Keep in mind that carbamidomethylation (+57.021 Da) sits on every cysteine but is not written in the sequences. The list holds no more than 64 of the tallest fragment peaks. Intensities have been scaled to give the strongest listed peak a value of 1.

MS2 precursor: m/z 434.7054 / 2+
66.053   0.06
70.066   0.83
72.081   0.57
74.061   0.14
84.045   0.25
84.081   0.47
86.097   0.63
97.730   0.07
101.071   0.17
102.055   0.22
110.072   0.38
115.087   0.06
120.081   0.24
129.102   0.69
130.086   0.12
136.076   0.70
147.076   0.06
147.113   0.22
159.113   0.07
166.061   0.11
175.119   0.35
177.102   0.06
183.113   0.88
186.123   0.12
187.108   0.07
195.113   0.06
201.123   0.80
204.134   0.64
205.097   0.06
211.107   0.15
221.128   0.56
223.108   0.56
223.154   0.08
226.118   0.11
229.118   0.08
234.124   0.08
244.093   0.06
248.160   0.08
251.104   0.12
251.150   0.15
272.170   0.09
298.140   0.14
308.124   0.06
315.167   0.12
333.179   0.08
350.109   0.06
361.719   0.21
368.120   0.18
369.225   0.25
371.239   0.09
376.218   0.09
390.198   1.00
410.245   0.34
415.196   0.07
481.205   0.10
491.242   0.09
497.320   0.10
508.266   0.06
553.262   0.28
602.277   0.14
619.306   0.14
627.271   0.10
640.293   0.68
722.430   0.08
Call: EVSYGEGK, probability 99%
Modified residues: none; Chemical formula: C37H57N9O15; Monoisotopic mass: 867.3974 Da; Share of listed intensity explained: 48%; Bond coverage: 6 of 7; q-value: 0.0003; Source protein: Ras-related protein Rap-2b (Rap2b, P61226); Position in protein: 125-132; Species: Mus musculus; Order not shown by the fragments: E1-V2
Annotated peaks: 72.081 is immonium V | 84.045 is immonium E-H2O | 84.081 is immonium K-NH3 | 102.055 is a1 | 129.102 is y1-H2O | 130.086 is y1-NH3 | 136.076 is immonium Y | 147.113 is y1 | 186.123 is y2-H2O | 187.108 is y2-NH3 | 201.123 is a2 | 204.134 is y2 | 211.107 is b2-H2O | 229.118 is b2 | 244.093 is internal GEG | 298.140 is b3-H2O | 308.124 is internal SYG | 315.167 is y3-H2O | 333.179 is y3 | 390.198 is y4 | 553.262 is y5 | 640.293 is y6

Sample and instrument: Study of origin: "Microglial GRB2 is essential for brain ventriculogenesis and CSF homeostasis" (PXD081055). The sample was taken from Mus musculus. Digest: trypsin. Spectra from Q Exactive Plus, fragmentation method HCD.